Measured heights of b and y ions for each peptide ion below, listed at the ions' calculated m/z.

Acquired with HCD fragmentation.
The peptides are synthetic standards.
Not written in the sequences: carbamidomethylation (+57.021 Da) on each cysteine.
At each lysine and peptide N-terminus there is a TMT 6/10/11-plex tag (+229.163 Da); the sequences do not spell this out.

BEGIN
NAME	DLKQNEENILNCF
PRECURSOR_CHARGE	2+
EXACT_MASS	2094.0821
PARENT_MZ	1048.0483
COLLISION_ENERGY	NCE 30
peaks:
mz 326.117 abund 17 y2
mz 345.197 abund 13 b1
mz 440.160 abund 7 y3
mz 458.281 abund 2 b2
mz 553.244 abund 3 y4
mz 593.845 abund 9 b6 2+
mz 658.367 abund 19 b7 2+
mz 715.388 abund 100 b8 2+
mz 771.930 abund 73 b9 2+
mz 815.539 abund 4 b3
mz 828.472 abund 43 b10 2+
mz 885.494 abund 37 b11 2+
mz 943.598 abund 3 b4
mz 965.509 abund 8 b12 2+
mz 1057.641 abund 3 b5
mz 1186.683 abund 4 b6
mz 1315.726 abund 4 b7
mz 1429.769 abund 7 b8
mz 1542.853 abund 5 b9
mz 1655.937 abund 4 b10
mz 1769.980 abund 1 b11
END

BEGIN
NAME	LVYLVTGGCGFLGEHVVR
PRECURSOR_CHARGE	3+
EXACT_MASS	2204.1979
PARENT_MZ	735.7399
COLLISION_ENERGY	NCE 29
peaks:
mz 175.119 abund 18 y1
mz 255.661 abund 5 y4 2+
mz 274.187 abund 14 y2
mz 343.254 abund 15 b1
mz 348.693 abund 8 y6 2+
mz 373.256 abund 8 y3
mz 405.235 abund 11 y7 2+
mz 442.323 abund 19 b2
mz 478.769 abund 7 y8 2+
mz 507.280 abund 14 y9 2+
mz 510.315 abund 19 y4
mz 587.295 abund 11 y10 2+
mz 605.386 abund 47 b3
mz 615.806 abund 8 y11 2+
mz 639.357 abund 9 y5
mz 644.317 abund 14 y12 2+
mz 694.841 abund 19 y13 2+
mz 696.379 abund 79 y6
mz 718.470 abund 100 b4
mz 744.375 abund 2 y14 2+
mz 809.463 abund 50 y7
mz 817.539 abund 83 b5
mz 916.982 abund 7 b15 2+
mz 918.586 abund 27 b6
mz 956.531 abund 21 y8
mz 966.516 abund 3 b16 2+
mz 975.608 abund 9 b7
mz 1013.553 abund 44 y9
mz 1016.050 abund 8 b17 2+
mz 1032.629 abund 20 b8
mz 1173.583 abund 13 y10
mz 1192.660 abund 6 b9
mz 1230.605 abund 12 y11
mz 1249.681 abund 11 b10
mz 1287.626 abund 31 y12
mz 1388.674 abund 28 y13
mz 1396.750 abund 6 b11
END

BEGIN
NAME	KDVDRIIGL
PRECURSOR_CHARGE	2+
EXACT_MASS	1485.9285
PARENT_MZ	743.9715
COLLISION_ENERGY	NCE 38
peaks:
mz 189.123 abund 5 y2
mz 302.207 abund 5 y3
mz 458.779 abund 38 b4 2+
mz 536.829 abund 77 b5 2+
mz 571.393 abund 100 y5
mz 587.428 abund 15 b1
mz 593.371 abund 22 b6 2+
mz 649.913 abund 29 b7 2+
mz 678.424 abund 23 b8 2+
mz 686.420 abund 9 y6
mz 702.455 abund 69 b2
mz 785.488 abund 64 y7
mz 801.523 abund 4 b3
mz 900.515 abund 13 y8
mz 916.550 abund 43 b4
END